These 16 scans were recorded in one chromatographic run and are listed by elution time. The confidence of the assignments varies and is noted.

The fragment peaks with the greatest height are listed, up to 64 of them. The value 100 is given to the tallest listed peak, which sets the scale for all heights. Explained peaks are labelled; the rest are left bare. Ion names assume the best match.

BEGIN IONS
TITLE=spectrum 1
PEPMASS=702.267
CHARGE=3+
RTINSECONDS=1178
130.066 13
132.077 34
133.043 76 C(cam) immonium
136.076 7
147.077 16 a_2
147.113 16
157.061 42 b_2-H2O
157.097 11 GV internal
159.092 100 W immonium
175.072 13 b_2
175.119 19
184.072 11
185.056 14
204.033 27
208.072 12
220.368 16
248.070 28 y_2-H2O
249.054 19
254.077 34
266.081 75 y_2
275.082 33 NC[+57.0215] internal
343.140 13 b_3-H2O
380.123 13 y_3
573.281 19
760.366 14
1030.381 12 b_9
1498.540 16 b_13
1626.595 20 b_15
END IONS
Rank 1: SSWGSHNC[+57.0215]NHSEDAGVNC[+57.0215]S (confidence 90%)
PTMs: carbamidomethylation on C8 and carbamidomethylation on C18; Intensity explained: 65%; Protein: Macrophage receptor with collagenous structure (MARCO, A0A3Q2I6Q7)

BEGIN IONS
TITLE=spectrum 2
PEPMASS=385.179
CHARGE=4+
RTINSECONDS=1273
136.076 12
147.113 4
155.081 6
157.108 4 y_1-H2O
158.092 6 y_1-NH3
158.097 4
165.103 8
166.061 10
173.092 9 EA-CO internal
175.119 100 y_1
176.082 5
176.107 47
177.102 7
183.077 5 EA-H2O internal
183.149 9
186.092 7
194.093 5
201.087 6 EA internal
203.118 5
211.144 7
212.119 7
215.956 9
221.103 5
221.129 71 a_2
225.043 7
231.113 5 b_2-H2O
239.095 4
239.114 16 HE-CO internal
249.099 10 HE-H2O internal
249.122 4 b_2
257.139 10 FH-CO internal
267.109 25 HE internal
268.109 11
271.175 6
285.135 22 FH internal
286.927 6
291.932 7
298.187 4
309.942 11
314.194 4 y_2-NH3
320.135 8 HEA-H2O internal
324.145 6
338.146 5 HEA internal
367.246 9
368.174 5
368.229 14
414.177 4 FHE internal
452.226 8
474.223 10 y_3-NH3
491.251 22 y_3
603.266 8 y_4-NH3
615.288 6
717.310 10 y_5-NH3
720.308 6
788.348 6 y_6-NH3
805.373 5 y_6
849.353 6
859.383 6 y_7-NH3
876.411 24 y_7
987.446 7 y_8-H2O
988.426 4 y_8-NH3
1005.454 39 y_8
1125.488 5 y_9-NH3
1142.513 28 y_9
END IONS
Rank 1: FTFHEAANEC[+57.0215]RR (confidence 99%)
PTMs: carbamidomethylation on C10; Intensity explained: 64%; Protein: Aggrecan core protein (ACAN, F7C3C6)

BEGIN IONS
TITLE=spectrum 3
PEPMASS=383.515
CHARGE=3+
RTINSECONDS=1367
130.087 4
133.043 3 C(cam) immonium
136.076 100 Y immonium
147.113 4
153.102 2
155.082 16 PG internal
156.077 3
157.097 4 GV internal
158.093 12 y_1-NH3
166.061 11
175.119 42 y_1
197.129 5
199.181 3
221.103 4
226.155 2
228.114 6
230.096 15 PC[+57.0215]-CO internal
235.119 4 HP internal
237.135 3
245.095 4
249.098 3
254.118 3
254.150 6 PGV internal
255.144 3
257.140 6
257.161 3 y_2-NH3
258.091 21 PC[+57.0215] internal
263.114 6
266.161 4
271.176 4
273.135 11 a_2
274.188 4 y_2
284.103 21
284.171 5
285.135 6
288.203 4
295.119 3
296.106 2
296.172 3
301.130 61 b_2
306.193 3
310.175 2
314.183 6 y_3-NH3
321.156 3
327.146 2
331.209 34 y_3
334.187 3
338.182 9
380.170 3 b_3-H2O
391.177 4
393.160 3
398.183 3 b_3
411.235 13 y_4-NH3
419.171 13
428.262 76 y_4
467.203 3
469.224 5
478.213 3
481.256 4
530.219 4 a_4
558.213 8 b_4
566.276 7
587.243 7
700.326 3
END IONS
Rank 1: YHPC[+57.0215]YPGVR (confidence 99%)
PTMs: carbamidomethylation on C4; Intensity explained: 69%; Protein: Thrombospondin-4 (THBS4, F7E0P3)

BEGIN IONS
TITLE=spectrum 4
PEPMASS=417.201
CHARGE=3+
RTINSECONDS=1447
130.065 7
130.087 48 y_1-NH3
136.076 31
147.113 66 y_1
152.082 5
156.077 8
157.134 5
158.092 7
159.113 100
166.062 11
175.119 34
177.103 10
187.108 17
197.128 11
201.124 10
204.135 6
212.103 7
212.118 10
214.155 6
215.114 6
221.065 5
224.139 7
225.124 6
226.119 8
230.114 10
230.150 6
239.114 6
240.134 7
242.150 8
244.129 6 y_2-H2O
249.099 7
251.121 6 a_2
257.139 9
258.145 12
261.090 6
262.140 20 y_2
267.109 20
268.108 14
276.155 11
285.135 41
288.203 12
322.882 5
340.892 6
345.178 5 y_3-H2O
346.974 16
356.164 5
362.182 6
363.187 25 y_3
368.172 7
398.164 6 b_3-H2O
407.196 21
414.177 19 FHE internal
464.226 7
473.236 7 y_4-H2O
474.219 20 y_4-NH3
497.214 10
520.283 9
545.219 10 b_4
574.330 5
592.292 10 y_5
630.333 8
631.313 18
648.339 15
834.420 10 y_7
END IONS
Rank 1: MFHELTQTDK (confidence 99%)
PTMs: none; Intensity explained: 29%; Protein: C-1-tetrahydrofolate synthase, cytoplasmic (MTHFD1, A0A9L0SVF2)

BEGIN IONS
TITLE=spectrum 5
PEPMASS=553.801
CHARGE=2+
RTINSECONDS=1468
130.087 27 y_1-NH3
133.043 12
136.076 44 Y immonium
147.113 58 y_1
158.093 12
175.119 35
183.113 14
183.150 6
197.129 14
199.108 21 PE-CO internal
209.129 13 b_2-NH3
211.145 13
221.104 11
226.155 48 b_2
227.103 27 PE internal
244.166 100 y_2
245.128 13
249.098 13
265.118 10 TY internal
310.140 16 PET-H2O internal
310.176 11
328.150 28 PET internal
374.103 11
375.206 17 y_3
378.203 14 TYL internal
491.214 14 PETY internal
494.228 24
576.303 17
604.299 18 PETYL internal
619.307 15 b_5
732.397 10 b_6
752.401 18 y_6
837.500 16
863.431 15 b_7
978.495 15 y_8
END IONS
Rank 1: KPETYLMPK (confidence 99%)
PTMs: none; Intensity explained: 70%; Protein: Neutrophil cytosolic factor 1 (NCF1, A0A9L0QYV6)

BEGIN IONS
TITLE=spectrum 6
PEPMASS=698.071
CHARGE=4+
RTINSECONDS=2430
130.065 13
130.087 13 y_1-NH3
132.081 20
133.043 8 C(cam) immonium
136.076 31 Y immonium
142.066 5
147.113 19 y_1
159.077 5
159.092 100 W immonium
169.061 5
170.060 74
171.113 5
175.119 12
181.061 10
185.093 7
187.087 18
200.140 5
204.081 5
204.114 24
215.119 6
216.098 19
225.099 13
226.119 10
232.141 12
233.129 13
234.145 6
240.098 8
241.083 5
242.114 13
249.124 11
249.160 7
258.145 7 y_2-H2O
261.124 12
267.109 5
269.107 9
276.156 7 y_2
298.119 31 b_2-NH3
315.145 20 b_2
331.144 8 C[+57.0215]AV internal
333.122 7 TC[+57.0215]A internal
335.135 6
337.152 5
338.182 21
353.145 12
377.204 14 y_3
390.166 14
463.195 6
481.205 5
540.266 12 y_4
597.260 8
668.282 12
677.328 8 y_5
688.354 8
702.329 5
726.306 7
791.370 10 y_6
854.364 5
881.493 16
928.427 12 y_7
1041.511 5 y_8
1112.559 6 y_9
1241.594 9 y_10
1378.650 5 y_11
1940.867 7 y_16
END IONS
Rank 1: WQQGTTFTC[+57.0215]AVMHEALHNHYTEK (confidence 99%)
PTMs: carbamidomethylation on C9; Intensity explained: 41%

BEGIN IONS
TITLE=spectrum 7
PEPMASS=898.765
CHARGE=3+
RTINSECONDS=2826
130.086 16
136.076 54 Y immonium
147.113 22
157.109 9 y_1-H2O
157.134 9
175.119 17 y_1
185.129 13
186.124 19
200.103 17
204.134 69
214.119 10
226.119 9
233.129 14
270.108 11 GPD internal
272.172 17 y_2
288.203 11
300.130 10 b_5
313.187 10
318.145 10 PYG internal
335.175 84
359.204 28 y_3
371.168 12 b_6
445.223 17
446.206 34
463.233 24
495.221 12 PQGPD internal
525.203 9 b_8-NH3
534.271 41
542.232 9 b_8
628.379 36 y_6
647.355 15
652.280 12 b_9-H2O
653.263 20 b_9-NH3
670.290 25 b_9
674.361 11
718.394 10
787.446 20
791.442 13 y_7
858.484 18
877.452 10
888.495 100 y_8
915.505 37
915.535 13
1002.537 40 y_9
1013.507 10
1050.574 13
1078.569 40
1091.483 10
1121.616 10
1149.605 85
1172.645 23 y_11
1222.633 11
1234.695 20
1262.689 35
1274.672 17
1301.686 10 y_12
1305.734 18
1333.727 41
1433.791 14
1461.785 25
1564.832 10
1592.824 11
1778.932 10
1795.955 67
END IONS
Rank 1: AGGGGAGNQPQGPDASAEGLNPYGLVSPR (confidence 90%)
PTMs: none; Intensity explained: 32%; Protein: FERM domain containing kindlin 3 (FERMT3, A0A5F5PTW4)
Looks chimeric with: RPYSVAIAGYALAQMGK/2 at m/z 898.48, with y_1 147.113, y_2 204.134, y_3 335.175, y_4 463.233, y_5 534.271, y_6 647.355, b_6 674.361, y_7 718.394, b_7 787.446, b_8 858.484, b_9 915.505, b_10 1078.569, b_11 1149.605, b_12 1262.689, b_13 1333.727, b_14 1461.785, b_15 1592.824

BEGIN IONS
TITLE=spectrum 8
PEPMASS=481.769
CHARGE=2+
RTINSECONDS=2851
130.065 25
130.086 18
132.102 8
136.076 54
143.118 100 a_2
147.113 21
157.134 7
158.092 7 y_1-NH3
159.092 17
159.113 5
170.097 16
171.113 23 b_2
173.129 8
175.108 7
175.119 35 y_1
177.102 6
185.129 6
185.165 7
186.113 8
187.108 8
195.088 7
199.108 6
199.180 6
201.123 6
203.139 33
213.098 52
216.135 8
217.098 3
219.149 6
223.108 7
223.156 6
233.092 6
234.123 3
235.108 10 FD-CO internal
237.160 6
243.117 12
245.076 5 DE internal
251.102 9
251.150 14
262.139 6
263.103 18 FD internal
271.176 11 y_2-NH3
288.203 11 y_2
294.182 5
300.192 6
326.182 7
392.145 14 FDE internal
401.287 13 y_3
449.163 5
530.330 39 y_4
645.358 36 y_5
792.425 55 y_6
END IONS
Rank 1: AVFDEILR (confidence 99%)
PTMs: none; Intensity explained: 46%; Protein: HCLS1-binding protein 3 (HS1BP3, F6Q1Z1)

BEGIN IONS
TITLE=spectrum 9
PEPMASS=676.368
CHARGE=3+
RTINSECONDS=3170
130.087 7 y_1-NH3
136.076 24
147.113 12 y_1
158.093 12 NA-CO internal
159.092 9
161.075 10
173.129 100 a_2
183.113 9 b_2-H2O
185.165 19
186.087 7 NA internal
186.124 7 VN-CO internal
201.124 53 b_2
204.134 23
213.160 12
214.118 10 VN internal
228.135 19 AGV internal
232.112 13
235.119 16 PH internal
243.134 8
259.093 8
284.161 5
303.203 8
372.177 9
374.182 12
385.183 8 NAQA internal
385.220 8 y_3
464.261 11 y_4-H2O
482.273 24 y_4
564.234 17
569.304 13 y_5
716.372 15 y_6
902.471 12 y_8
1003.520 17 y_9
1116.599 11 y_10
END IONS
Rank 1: SLAGVVNAQALTSVFSPHTK (confidence 90%)
PTMs: none; Intensity explained: 68%; Protein: D-3-phosphoglycerate dehydrogenase (PHGDH, F7A9G6)

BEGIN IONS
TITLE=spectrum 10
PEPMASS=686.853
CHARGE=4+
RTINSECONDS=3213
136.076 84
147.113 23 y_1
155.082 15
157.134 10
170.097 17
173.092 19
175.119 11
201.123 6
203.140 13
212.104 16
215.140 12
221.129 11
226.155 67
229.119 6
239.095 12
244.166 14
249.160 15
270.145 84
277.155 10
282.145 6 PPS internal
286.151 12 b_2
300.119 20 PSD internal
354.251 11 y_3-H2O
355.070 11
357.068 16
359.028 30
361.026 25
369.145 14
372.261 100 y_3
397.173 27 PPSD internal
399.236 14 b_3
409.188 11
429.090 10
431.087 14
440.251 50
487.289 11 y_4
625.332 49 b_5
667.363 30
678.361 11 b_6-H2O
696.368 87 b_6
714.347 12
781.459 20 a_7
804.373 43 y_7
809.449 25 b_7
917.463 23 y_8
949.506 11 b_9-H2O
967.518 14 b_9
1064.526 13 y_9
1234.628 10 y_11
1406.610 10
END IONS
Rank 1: ERIPEALTGPPSDFGLFLSDDDPKK (confidence 99%)
PTMs: none; Intensity explained: 45%; Protein: Talin 1 (TLN1, A0A9L0T6A2)

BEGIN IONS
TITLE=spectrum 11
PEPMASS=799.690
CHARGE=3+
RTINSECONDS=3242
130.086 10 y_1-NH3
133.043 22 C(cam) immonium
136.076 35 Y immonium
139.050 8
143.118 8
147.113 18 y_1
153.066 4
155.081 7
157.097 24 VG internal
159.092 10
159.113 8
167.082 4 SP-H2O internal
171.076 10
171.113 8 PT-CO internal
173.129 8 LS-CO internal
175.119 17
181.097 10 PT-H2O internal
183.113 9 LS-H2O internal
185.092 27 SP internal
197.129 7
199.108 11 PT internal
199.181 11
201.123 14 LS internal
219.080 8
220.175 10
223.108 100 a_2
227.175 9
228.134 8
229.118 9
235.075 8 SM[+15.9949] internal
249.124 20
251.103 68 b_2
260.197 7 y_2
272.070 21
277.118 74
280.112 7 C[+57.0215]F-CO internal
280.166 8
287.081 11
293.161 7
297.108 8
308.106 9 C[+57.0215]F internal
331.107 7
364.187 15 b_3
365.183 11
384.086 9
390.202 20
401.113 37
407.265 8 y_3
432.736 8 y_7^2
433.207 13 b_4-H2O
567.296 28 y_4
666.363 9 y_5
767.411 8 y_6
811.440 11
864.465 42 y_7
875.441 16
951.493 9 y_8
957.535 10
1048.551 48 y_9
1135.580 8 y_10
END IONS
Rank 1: SYLSM[+15.9949]VGSC[+57.0215]C[+57.0215]TSPSPTVC[+57.0215]FLK (confidence 99%)
PTMs: oxidation on M5, carbamidomethylation on C9, carbamidomethylation on C10 and carbamidomethylation on C18; Intensity explained: 60%; Protein: Vitamin D-binding protein (GC, F6T0P6)

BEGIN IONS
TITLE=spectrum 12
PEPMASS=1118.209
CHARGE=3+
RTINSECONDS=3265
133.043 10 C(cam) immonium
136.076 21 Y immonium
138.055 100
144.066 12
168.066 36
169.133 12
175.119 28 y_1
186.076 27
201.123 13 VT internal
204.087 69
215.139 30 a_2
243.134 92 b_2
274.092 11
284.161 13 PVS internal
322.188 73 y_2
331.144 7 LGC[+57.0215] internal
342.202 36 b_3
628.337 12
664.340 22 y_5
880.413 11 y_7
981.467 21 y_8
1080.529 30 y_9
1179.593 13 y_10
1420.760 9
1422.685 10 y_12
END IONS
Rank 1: LEVLGC[+57.0215]PVSPVHSYYTQNEVVTTDNLDFR (confidence 90%)
PTMs: carbamidomethylation on C6; Intensity explained: 60%; Protein: Adipocyte enhancer-binding protein 1 (AEBP1, F7C2Y5)

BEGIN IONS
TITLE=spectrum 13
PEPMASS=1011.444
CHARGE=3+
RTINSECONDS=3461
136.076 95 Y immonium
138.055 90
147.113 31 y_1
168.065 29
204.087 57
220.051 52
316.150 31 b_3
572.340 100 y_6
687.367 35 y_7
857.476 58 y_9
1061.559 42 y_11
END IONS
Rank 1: LDSYQYGEEVM[+15.9949]YSC[+57.0215]TEGFGIDGPASIK (confidence 60%)

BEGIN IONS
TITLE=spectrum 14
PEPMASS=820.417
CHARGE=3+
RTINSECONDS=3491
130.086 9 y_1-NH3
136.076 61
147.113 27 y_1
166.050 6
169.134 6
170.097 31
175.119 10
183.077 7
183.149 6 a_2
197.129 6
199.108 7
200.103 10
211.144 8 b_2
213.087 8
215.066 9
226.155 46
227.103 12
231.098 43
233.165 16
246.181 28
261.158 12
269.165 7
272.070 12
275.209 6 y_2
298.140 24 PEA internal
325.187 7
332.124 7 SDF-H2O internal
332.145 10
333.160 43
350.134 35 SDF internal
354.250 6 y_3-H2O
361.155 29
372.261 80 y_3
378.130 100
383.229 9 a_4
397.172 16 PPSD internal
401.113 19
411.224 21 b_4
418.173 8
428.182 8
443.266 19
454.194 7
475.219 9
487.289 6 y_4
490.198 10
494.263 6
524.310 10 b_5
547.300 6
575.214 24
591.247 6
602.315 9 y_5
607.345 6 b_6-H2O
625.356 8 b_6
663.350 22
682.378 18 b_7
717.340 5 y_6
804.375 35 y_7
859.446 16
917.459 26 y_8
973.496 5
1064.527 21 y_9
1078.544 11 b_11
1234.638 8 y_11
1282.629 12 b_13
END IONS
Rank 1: IPEALTGPPSDFGLFLSDDDPKK (confidence 99%)
PTMs: none; Intensity explained: 38%; Protein: Talin 1 (TLN1, A0A9L0T6A2)

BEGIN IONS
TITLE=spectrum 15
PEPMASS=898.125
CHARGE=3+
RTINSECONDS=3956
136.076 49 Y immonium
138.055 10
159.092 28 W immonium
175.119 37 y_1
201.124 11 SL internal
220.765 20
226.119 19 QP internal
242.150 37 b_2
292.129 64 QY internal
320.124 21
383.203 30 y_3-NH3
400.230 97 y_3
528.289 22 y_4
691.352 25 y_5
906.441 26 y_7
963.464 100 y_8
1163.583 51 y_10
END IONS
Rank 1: IQWENNGQVFSLLSLGSQYQPQR (confidence 90%)
PTMs: none; Intensity explained: 92%; Protein: Lysyl oxidase homolog (LOX, A0A3Q2H482)

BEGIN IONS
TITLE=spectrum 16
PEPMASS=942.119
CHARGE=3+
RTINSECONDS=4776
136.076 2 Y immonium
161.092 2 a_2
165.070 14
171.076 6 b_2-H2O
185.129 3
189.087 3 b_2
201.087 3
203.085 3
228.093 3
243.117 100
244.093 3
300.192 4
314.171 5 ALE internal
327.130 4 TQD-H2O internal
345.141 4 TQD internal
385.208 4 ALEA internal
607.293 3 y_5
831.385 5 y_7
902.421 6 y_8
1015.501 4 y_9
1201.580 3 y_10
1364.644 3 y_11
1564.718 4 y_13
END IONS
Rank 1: STQDTVMALEALAEYWIASHTTEEK (confidence 90%)
PTMs: none; Intensity explained: 30%; Protein: C4a anaphylatoxin (LOC100059239, A0A9L0R7H5)

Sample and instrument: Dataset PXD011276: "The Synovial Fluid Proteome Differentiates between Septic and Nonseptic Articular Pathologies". The sample originates from Equus caballus. Synovial fluid treated with hyaluronidase, low-abundance proteins enriched with ProteoMiner beads, on-bead trypsin digestion with RapiGest; nano-LC C18 2 h gradient, Q Exactive HF positive DDA top12 HCD; Progenesis QI label-free quantification. Recorded for this sample: material: synovial fluid; health: healthy; collection: post mortem, abattoir; extract: ProteoMiner low-abundance protein enrichment, on-bead tryptic digest. Proteolysis: trypsin.